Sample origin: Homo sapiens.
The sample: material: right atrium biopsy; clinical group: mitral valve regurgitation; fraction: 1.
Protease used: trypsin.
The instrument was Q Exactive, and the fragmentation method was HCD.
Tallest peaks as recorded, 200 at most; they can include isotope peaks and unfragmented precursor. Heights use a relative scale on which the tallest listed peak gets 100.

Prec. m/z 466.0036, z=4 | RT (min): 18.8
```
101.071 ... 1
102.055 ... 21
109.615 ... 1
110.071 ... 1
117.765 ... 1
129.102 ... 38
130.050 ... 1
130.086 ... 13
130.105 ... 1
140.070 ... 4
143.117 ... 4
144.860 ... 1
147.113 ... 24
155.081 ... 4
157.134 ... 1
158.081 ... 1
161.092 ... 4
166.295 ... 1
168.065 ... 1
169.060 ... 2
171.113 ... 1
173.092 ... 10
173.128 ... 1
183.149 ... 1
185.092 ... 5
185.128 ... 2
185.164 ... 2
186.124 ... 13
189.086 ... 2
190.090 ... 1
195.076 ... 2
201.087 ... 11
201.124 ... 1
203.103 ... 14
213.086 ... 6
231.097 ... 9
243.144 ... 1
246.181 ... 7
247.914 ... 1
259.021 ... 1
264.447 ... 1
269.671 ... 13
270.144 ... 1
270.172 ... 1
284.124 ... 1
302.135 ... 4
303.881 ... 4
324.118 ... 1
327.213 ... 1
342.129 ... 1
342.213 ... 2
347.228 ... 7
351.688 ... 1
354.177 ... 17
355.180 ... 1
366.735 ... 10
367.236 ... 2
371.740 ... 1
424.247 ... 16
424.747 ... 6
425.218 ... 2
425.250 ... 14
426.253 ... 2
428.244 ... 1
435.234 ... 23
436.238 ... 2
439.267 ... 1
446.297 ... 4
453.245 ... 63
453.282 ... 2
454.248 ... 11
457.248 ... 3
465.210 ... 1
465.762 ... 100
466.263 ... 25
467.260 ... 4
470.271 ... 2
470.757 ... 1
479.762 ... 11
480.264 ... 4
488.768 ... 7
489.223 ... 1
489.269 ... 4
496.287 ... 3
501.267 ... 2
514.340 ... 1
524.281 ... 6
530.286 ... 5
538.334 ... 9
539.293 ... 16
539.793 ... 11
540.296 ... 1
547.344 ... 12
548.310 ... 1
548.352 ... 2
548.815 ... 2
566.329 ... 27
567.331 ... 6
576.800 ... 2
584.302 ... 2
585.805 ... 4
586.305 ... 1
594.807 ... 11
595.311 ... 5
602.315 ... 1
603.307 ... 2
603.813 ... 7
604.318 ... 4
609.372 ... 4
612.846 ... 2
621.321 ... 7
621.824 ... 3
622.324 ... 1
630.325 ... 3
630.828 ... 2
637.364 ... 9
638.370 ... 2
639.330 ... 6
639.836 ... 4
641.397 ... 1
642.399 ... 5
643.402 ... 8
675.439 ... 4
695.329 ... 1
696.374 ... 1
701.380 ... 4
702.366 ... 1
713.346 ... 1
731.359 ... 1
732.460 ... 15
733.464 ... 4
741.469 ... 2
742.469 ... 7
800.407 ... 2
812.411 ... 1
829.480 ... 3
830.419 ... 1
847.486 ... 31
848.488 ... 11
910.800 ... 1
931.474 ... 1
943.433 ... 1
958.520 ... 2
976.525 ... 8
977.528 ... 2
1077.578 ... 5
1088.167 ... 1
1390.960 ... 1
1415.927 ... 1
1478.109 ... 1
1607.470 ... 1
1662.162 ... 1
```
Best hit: EGGKVIAETEN(+0.98)GKTVTVK
Chance of being right: 0.99
Calculated monoisotopic mass: 1859.9840 Da
Protein: Myosin-6 (MYH6, P13533)
Protein's organism: Homo sapiens
Observed mass: 1859.985 Da
Order taken from the database: E1-I6
Peaks accounted for: a1 (102.055), y1-H2O (129.102), y1-NH3 (130.086), y1-H2O isotope (130.105), y1 (147.113), IA-CO internal (157.134), b2-H2O (169.060), AE-CO internal (173.092), TV-CO internal (173.128), IA internal (185.128), GK internal (186.124), AE internal (201.087), TV internal (201.124), ET-CO internal (203.103), ET-H2O internal (213.086), ET internal (231.097), GGK internal (243.144), y2 (246.181), AET-H2O internal (284.124), AET internal (302.135), GGKV internal (342.213), y3 (347.228), b4-H2O (354.177), b4-H2O isotope (355.180), y7^2+ (366.735), y7^2+ isotope (367.236), y8^2+ (424.247), y8^2+ isotope (424.747), y4 (446.297), b5-H2O (453.245), b5-H2O isotope (454.248), y9-H2O^2+ (479.762), y9-H2O^2+ isotope (480.264), y9^2+ (488.768), y9^2+ isotope (489.269), y10-H2O^2+ (530.286), y10^2+ (539.293), y10^2+ isotope (539.793), y10^2+ 2nd isotope (540.296), y5 (547.344), y5 isotope (548.352), b6-H2O (566.329), b6-H2O isotope (567.331), y11-H2O^2+ (594.807), y11-H2O^2+ isotope (595.311), y11^2+ (603.813), y11^2+ isotope (604.318), y12-H2O^2+ (630.325), y12-H2O^2+ isotope (630.828), b7-H2O (637.364), b7-H2O isotope (638.370), y12^2+ (639.330), y12^2+ isotope (639.836), y6 (675.439), y7 (732.460), y7 isotope (733.464), y8-H2O (829.480), y8 (847.486), y8 isotope (848.488), y9-H2O (958.520), y9 (976.525), y9 isotope (977.528), y10 (1077.578)